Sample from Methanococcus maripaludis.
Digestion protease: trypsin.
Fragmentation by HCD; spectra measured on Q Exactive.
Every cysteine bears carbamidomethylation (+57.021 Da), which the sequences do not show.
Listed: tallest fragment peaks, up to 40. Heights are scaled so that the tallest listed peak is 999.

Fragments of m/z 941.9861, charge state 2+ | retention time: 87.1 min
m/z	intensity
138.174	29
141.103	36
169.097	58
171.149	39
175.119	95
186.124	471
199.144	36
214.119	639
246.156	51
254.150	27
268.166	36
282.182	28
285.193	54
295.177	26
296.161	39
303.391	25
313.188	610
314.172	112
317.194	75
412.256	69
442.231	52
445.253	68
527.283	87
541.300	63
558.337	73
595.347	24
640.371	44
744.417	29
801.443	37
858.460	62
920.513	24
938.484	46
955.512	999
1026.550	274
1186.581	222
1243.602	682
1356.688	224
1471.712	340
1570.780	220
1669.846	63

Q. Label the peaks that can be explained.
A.
ion	m/z
y1 +R	175.119
y2 +A	246.156
y3 +A	317.194
y4 +Q	445.253
y5 +L	558.337
y6 +W	744.417
y7 +G	801.443
y8 +G	858.460
y9 +P	955.512
y10 +A	1026.550
y11 +C	1186.581
y12 +G	1243.602
y13 +L	1356.688
y14 +D	1471.712
y15 +V	1570.780
y16 +V	1669.846
b2 +NV	214.119
b3 +V	313.188
b4 +V	412.256
b5 +D	527.283
b6 +L	640.371
y9-17	938.484
b3-18	295.177
b3-17	296.161
a2	186.124
a3	285.193
internal AP-28	141.103
internal AP	169.097
internal VV-28	171.149
internal VV	199.144
internal VVD	314.172

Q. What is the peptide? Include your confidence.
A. NVVVDLGCAPGGWLQAAR
Est. probability: 99%

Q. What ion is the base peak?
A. Ion: y9. m/z: 955.512. Corresponds to the last 9 residues (PGGWLQAAR), charge 1+.